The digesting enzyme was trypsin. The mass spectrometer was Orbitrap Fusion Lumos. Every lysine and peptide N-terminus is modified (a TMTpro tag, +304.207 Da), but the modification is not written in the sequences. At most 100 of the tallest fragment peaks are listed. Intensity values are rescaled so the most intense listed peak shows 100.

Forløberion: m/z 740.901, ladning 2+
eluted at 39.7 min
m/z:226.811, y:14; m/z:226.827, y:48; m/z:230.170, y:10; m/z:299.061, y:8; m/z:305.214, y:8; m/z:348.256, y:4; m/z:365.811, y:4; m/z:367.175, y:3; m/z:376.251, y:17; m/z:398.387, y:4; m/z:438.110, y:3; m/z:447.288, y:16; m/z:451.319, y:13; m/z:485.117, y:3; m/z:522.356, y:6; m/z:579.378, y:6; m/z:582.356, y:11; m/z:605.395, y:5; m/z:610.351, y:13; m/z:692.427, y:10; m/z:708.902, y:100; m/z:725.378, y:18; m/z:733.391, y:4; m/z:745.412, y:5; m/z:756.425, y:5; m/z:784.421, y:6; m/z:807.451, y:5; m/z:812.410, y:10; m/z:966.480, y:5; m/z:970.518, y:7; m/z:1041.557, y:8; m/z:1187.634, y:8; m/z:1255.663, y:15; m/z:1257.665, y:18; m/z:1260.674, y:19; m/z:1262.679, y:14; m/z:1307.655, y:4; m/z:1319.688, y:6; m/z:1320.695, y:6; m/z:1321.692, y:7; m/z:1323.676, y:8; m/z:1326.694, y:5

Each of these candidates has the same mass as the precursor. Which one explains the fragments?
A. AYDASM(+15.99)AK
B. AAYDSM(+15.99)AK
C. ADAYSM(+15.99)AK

Answer: B
Matched ions (b and y): 6 for A, 8 for B and 6 for C.

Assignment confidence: firm, 99%
Identified fragments: 305.214 (whole tag) | 348.256 (a1) | 376.251 (b1) | 447.288 (b2) | 451.319 (y1) | 522.356 (y2) | 582.356 (a3) | 605.395 (y3-CH4SO) | 610.351 (b3) | 692.427 (y4-CH4SO) | 708.902 (parent-CH4SO++) | 725.378 (b4) | 756.425 (y4) | 807.451 (y5-CH4SO) | 812.410 (b5) | 966.480 (b7-CH4SO) | 970.518 (y6-CH4SO) | 1041.557 (y7-CH4SO)